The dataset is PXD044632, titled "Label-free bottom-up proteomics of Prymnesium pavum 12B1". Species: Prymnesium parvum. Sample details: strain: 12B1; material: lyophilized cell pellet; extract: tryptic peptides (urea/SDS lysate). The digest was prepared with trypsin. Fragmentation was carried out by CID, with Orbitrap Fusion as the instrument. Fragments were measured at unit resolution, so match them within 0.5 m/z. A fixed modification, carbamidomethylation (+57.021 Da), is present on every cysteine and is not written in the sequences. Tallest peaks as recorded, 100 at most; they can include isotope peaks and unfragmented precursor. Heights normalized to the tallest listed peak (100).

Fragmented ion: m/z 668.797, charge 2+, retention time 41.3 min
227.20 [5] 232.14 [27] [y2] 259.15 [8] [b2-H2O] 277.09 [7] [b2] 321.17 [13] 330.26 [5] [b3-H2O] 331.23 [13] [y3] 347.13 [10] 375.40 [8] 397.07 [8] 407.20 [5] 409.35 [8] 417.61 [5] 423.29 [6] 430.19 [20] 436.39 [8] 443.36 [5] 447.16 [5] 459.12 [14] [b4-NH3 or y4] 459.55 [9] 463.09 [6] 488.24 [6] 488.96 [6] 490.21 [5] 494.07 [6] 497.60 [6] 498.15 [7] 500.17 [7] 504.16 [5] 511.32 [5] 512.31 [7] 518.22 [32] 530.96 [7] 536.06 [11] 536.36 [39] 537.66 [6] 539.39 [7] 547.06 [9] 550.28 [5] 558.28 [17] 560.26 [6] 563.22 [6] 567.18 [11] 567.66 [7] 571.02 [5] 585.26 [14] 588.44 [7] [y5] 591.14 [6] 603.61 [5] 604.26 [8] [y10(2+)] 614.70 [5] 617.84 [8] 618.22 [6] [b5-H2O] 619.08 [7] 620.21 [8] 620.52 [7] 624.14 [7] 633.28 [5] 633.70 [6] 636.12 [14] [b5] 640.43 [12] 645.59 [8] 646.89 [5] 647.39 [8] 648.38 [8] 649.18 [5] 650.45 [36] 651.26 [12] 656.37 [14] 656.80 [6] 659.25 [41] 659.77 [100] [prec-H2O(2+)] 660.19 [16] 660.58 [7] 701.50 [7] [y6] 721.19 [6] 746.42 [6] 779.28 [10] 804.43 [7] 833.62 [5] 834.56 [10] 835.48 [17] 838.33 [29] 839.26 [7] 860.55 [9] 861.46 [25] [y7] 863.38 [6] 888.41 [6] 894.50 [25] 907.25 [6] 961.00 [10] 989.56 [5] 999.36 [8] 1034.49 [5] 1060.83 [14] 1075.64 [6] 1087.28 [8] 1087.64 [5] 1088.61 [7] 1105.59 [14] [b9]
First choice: EM[+15.9949]AQCLEQVGR
Match probability: 0.99
Other contenders: -
Modifications: oxidation on M2 | Calculated mass: 1335.5911 Da | Matched intensity: 24% | Bonds covered: 7 of 10 | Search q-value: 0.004 | Protein's organism: Prymnesium parvum | Observed mass: 1335.579 Da | Stretches of unproven order: A3-Q4, E7-Q8, G10-R11